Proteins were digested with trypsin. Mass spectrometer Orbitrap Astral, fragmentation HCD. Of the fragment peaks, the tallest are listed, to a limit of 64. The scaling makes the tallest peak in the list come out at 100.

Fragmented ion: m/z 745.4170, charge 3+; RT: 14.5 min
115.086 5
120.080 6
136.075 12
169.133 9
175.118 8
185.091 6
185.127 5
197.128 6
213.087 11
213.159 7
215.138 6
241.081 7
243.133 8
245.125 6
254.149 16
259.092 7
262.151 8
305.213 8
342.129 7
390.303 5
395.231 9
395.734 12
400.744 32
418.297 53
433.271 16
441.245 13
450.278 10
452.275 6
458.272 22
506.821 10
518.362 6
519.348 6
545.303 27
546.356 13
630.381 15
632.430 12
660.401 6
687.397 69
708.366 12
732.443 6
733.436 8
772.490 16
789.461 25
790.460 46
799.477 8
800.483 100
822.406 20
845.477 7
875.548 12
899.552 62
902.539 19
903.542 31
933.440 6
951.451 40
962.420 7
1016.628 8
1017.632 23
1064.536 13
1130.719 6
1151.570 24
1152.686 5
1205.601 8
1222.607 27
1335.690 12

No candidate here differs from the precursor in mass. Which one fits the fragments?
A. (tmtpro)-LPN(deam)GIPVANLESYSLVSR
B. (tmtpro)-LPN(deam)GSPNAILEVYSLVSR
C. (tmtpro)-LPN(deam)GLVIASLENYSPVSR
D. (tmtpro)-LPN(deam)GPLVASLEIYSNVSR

Answer: C, (tmtpro)-LPN(deam)GLVIASLENYSPVSR. Count of matched b and y ions: 6 for A, 5 for B, 16 for C and 5 for D.

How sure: 0.98
Assignments: 800.483 -> b5 | 687.397 -> b4 | 899.552 -> b6 | 418.297 -> b1 | 951.451 -> y8 | 1222.607 -> y11 | 545.303 -> y5 | 1151.570 -> y10 | 458.272 -> y4 | 822.406 -> y7 | 772.490 -> a5 | 630.381 -> b3 | 1064.536 -> y9 | 441.245 -> y4-NH3 | 708.366 -> y6 | 1335.690 -> y12 | 136.075 -> immonium Y | 213.087 -> int. PN(deam) | 169.133 -> int. PV-CO | 175.118 -> y1 | 243.133 -> int. LE | 262.151 -> y2 | 305.213 -> whole tag | 213.159 -> int. LV | 215.138 -> int. LE-CO | 245.125 -> y2-NH3 | 197.128 -> int. PV | 185.091 -> int. SP | 933.440 -> y8-H2O | 1152.686 -> b9-H2O | 185.127 -> int. IA | 390.303 -> a1